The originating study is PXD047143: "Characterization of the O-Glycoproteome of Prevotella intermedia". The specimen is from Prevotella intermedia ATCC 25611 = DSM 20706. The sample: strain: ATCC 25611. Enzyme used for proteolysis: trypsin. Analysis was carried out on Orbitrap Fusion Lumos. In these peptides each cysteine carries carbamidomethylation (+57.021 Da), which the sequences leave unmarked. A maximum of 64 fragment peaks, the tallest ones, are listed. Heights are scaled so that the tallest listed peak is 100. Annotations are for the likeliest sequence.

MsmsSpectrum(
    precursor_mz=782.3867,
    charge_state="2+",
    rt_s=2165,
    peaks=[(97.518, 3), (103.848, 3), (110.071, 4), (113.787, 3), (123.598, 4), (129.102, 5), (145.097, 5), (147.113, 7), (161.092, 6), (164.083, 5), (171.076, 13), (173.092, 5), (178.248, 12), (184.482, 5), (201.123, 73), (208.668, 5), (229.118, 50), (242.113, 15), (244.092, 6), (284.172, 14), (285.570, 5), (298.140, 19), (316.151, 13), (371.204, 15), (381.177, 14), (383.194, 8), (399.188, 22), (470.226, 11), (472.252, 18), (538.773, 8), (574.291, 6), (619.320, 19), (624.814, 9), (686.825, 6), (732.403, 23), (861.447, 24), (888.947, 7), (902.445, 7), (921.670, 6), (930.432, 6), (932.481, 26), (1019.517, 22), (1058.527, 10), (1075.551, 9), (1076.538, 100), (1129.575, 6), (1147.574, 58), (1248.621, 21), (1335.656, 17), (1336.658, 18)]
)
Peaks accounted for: 147.113 -> y1; 284.172 -> y2; 371.204 -> y3; 472.252 -> y4; 619.320 -> y5; 732.403 -> y6; 861.447 -> y7; 932.481 -> y8; 1019.517 -> y9; 1076.538 -> y10; 538.773 -> y10²⁺; 1147.574 -> y11; 574.291 -> y11²⁺; 1248.621 -> y12; 624.814 -> y12²⁺; 1335.656 -> y13; 229.118 -> b2; 316.151 -> b3; 129.102 -> y1-H2O; 1058.527 -> y10-H2O; 298.140 -> b3-H2O; 399.188 -> b4-H2O; 470.226 -> b5-H2O; 201.123 -> a2; 145.097 -> int TA-CO; 173.092 -> int TA; 110.071 -> imm H; 1336.658 -> y13+i
Sequence: DLSTAGSAQ[Deamidated]LFTSHK
Estimated probability: 99%
PTMs: deamidation on Q9
Chemical formula: C67H106N18O25
Precursor mass error: +0.8 ppm
Bond coverage: 13 of 14
Order not fixed by the main ion series: D1-L2